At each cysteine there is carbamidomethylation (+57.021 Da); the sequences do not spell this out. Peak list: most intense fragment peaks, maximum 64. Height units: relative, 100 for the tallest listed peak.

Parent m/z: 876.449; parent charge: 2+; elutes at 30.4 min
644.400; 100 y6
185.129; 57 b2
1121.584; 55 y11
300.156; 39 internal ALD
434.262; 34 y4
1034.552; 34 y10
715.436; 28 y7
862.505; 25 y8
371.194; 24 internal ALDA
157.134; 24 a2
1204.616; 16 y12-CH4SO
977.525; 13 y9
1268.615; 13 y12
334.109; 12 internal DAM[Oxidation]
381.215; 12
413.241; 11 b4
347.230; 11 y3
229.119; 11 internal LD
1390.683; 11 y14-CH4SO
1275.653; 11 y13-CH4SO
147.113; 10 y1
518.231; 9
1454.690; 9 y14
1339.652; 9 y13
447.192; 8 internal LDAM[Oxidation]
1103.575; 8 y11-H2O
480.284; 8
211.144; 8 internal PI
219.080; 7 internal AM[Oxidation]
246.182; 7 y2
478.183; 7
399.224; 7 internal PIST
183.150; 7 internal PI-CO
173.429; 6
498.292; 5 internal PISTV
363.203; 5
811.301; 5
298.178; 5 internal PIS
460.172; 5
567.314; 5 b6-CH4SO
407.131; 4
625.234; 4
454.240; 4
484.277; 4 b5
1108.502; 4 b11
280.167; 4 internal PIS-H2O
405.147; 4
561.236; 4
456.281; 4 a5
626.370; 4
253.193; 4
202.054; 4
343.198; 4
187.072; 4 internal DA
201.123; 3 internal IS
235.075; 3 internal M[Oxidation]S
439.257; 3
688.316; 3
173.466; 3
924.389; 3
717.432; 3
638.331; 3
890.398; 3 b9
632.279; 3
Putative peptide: IALDAM[Oxidation]SGDFAPISTVK (confidence 0.99)
Modifications: oxidation on M6
Matched intensity: 85%
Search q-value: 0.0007
Protein: Phosphate acyltransferase (plsX, Q8RGX8)
Location: 3-19
Taxon: Fusobacterium nucleatum
Observed mass: 1750.883 Da
Residues whose order the peaks leave open: I1-A2, P12-I13

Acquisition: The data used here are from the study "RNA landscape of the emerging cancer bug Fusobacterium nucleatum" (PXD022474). The material is from Fusobacterium nucleatum subsp. nucleatum ATCC 23726. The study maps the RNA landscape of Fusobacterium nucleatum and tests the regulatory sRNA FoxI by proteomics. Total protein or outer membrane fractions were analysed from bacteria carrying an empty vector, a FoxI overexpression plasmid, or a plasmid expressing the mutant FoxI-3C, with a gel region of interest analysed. Enzyme: trypsin. Instrument: Orbitrap Fusion; fragmentation: HCD.